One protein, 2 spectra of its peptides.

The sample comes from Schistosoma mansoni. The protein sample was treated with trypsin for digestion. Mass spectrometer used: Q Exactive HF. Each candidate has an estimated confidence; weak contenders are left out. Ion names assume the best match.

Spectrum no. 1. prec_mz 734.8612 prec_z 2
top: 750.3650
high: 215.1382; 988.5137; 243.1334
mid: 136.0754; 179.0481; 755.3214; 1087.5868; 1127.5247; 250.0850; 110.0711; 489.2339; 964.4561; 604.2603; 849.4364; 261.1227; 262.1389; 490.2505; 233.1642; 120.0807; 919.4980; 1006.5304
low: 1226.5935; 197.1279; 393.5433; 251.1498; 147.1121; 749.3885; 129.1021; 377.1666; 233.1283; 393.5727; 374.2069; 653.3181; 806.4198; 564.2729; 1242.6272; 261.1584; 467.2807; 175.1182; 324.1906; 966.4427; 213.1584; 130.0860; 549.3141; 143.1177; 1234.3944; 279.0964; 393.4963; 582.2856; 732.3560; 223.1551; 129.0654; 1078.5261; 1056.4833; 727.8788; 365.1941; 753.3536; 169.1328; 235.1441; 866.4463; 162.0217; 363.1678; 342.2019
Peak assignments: 129.1021 [y1-H2O]; 130.0860 [y1-NH3]; 136.0754 [Imm-Y]; 147.1121 [y1]; 169.1328 [internal VP-CO]; 197.1279 [internal VP]; 213.1584 [internal IV]; 215.1382 [a2]; 233.1283 [internal PY-CO]; 243.1334 [b2]; 261.1227 [internal PY]; 262.1389 [y2]; 279.0964 [internal YD]; 324.1906 [b3-H2O]; 342.2019 [b3]; 374.2069 [internal PYI]; 377.1666 [y3]; 489.2339 [internal PYID]; 490.2505 [y4]; 564.2729 [y9^2]; 604.2603 [internal PYIDD]; 653.3181 [y5]; 732.3560 [y6-H2O]; 750.3650 [y6]; 849.4364 [y7]; 964.4561 [y8]; 1127.5247 [y9]; 1226.5935 [y10]
Call: EIVYDVPYIDDK (99%)

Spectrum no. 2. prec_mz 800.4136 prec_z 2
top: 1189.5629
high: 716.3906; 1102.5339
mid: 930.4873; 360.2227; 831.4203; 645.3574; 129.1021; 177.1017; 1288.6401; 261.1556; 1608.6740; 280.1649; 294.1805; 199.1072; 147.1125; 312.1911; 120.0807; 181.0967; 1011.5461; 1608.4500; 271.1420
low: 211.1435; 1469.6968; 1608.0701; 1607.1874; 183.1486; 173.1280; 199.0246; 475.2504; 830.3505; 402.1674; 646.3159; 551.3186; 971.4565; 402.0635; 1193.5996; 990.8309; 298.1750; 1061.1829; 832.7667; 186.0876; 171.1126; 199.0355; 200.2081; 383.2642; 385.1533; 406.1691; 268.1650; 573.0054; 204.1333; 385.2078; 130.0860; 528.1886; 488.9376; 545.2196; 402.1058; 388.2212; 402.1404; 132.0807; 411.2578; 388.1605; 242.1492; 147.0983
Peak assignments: 129.1021 [y1-H2O]; 130.0860 [y1-NH3]; 147.1125 [y1]; 171.1126 [internal GL]; 181.0967 [internal PT-H2O]; 183.1486 [a2]; 199.1072 [internal PT]; 204.1333 [y2]; 211.1435 [b2]; 242.1492 [internal AGL]; 261.1556 [y3]; 280.1649 [internal PTV-H2O]; 294.1805 [b3-H2O]; 298.1750 [internal PTV]; 312.1911 [b3]; 360.2227 [y4]; 383.2642 [a4]; 385.2078 [internal PTVS]; 411.2578 [b4]; 475.2504 [y5]; 645.3574 [y7]; 716.3906 [y8]; 831.4203 [y9]; 930.4873 [y10]; 1102.5339 [y12]; 1189.5629 [y13]; 1288.6401 [y14]; 1469.6968 [y16-NH3]
Call: LPTVSGDVDAGLDVGGK (99%)

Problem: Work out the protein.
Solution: Neuroblast differentiation-associated protein AHNAK (A0A913KUR9).

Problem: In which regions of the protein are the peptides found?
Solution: LPTVSGDVDAGLDVGGK (457-473), EIVYDVPYIDDK (1295-1306).

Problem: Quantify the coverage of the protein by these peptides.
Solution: Coverage by residue: 29 of 1408 (2%).